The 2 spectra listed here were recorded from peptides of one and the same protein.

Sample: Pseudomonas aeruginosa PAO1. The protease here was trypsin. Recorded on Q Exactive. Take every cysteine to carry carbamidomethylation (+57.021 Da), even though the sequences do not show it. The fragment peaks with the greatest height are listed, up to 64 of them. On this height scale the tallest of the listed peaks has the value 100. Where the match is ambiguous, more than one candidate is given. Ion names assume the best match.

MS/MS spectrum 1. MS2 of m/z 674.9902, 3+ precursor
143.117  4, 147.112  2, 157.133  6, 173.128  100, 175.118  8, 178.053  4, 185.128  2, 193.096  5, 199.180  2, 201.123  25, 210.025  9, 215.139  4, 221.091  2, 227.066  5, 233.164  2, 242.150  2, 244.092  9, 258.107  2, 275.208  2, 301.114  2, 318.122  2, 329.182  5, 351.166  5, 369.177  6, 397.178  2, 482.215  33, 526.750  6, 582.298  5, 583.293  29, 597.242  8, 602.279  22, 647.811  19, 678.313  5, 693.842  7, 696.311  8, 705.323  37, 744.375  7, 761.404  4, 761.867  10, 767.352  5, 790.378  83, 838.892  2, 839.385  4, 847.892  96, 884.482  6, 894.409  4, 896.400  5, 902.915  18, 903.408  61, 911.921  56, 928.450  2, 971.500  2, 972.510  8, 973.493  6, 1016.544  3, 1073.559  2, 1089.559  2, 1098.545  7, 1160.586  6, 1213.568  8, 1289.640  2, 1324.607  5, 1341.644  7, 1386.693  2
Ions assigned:
mz,ion
173.128,a2
175.118,y1
201.123,b2
242.150,internal LQ
244.092,internal QD
301.114,internal QDG
318.122,y2-NH3
329.182,b3
482.215,y3
526.750,y8++
583.293,y9++
597.242,y4
647.811,y10++
696.311,y5
705.323,y11++
761.867,y12++
767.352,y6
790.378,y13++
838.892,y14-H2O++
839.385,y14-NH3++
847.892,y14++
902.915,y15-H2O++
903.408,y15-NH3++
911.921,y15++
Candidate: SLQDGIDEIREAVDFCR, probability 0.99

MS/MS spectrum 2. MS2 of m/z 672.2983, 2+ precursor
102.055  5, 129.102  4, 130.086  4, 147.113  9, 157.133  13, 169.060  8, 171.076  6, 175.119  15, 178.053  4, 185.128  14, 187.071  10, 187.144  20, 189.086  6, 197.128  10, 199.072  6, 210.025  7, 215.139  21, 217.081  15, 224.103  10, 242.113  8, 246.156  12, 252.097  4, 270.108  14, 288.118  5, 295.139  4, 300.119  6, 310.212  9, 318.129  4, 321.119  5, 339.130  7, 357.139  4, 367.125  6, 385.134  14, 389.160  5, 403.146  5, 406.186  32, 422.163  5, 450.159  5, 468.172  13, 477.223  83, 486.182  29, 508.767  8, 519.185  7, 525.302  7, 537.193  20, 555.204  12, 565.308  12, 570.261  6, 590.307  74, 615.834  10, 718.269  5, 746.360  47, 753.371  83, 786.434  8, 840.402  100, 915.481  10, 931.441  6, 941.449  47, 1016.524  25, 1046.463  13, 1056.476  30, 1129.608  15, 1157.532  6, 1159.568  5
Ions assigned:
mz,ion
102.055,a1
157.133,internal LA-CO
169.060,b2-H2O
171.076,internal TS-H2O
175.119,y1
185.128,internal LA
187.071,b2
189.086,internal TS
199.072,internal TD-H2O
217.081,internal TD
246.156,y2
270.108,b3-H2O
288.118,b3
300.119,internal TDT-H2O
318.129,internal TDT
385.134,b4-H2O
389.160,y3-NH3
403.146,b4
406.186,y3
477.223,y4
486.182,b5-H2O
570.261,y10-H2O++
590.307,y5
753.371,y6
840.402,y7
941.449,y8
1056.476,y9
1157.532,y10
Candidate: EGTDTSYLACAR, probability 0.99
Apparently also in the isolation window: LTLTEDPKEAVK (2+), giving y1 147.113, b2 215.139, y7 786.434, y8 915.481, y9 1016.524, y10 1129.608

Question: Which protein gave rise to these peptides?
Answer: Bifunctional protein PutA (putA, Q9I5F6).

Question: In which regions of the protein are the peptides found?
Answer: EGTDTSYLACAR (387-398), SLQDGIDEIREAVDFCR (657-673).

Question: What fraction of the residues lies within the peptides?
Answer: 29 out of 1060 residues (3%).